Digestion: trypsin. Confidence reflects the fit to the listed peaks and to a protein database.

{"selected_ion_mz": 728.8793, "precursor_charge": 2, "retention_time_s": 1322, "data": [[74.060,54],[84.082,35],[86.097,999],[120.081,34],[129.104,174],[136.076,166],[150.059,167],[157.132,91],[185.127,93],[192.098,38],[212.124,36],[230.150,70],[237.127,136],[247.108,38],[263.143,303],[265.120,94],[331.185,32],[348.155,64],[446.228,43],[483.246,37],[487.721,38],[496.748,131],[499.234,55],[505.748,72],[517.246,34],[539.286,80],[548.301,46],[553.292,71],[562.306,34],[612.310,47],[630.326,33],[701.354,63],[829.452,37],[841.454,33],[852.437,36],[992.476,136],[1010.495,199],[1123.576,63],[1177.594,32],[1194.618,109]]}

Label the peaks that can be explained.
immonium T	74.060
immonium K-NH3	84.082
immonium L/I	86.097
immonium F	120.081
immonium Y	136.076
y1	150.059
internal LA-CO	157.132
internal LA	185.127
internal TK	230.150
a2	237.127
b2-H2O	247.108
y2	263.143
b2	265.120
b3-H2O	348.155
b8-H2O²⁺	446.228
b9-H2O²⁺	496.748
b9²⁺	505.748
internal PNFGT	517.246
y5	548.301
b10-H2O²⁺	553.292
b10²⁺	562.306
internal PNFGTL	630.326
b7	852.437
b9-H2O	992.476
b9	1010.495
b10	1123.576
b11-NH3	1177.594
b11	1194.618

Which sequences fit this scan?
1. YTTKPNFGTLALM	very high, 99%

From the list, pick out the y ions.
y1, y2 and y5.

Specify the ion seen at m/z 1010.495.
The annotation at m/z 1010.495 is b9, which stands for the first 9 residues (YTTKPNFGT), charge 1+.

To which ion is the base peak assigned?
The peak at m/z 86.097 is immonium L/I: the immonium ion of leucine or isoleucine.